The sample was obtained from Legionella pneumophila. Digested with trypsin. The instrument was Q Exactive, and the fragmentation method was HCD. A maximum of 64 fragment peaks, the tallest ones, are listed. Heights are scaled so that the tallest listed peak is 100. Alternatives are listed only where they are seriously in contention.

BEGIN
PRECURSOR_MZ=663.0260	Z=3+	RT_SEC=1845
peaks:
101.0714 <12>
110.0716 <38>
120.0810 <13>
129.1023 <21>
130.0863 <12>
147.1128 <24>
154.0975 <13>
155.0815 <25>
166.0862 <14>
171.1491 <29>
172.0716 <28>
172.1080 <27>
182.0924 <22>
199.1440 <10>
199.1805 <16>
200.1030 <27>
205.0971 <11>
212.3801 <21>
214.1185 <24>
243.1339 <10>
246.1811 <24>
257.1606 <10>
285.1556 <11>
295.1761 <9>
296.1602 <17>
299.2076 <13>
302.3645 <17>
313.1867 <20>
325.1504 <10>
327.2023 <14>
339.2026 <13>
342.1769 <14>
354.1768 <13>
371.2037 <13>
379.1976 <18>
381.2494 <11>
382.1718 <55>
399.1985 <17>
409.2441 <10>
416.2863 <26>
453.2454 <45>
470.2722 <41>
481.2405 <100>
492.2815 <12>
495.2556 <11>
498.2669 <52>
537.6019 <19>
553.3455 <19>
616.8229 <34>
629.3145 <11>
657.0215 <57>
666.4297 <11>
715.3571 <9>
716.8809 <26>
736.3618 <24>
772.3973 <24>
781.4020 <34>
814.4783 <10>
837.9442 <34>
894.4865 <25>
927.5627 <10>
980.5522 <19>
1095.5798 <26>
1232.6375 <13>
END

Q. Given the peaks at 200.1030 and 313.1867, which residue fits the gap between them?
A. Observed 113.0837, residue mass 113.0841, matched to leucine or isoleucine (L/I).

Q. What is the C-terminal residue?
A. Lysine, K.

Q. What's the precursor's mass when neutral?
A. Neutral mass: 1986.056 Da; formula: (m/z − 1.00728) × 3.

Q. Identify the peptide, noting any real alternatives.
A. QALLESLHDGQELHGIVK
Assignment confidence: very strong
Not ruled out: none

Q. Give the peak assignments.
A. 101.0714 [a1], 110.0716 [Imm-H], 129.1023 [y1-H2O], 130.0863 [y1-NH3], 147.1128 [y1], 172.1080 [a2], 182.0924 [b2-H2O], 200.1030 [b2], 243.1339 [LE internal], 246.1811 [y2], 295.1761 [b3-H2O], 296.1602 [b3-NH3], 313.1867 [b3], 409.2441 [b4-NH3], 416.2863 [y4], 495.2556 [b9-H2O²⁺], 553.3455 [y5], 616.8229 [y11²⁺], 657.0215 [p-H2O³⁺], 666.4297 [y6], 716.8809 [y13²⁺], 772.3973 [y14-H2O²⁺], 781.4020 [y14²⁺], 837.9442 [y15²⁺], 894.4865 [y16²⁺], 980.5522 [y9], 1095.5798 [y10], 1232.6375 [y11]

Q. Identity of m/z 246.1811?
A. What appears at m/z 246.1811 is y2, namely the last 2 residues (VK), charge 1+.

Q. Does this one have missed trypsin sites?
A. No.

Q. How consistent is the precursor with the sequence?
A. Compared with the calculated m/z (663.0251), the error amounts to +1.4 ppm.

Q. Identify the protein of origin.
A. 30S ribosomal protein S1 (rpsA, A0A0C9PEH3), residues 183 to 200 (shared; other genes: 1).